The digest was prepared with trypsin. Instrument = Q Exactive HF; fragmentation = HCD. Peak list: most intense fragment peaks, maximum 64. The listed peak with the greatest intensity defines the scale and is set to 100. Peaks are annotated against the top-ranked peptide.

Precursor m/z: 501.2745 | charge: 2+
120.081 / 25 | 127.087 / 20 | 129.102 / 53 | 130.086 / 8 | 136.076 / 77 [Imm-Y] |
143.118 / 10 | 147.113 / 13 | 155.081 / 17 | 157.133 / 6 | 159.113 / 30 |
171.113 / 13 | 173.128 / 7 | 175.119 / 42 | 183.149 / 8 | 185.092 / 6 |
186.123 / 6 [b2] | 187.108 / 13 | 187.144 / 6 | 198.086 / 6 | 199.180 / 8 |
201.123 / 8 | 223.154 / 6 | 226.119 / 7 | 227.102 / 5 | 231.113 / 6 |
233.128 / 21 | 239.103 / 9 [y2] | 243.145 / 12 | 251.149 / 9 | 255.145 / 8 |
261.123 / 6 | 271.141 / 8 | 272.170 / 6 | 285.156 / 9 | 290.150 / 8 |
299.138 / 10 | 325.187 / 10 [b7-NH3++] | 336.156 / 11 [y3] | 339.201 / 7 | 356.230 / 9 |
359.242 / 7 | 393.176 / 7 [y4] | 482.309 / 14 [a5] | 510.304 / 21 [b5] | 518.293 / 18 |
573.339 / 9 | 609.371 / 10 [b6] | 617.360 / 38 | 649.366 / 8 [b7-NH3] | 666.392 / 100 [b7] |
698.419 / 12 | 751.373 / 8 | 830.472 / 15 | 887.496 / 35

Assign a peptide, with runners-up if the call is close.
KGPNIVGPYG (almost certain, 99%)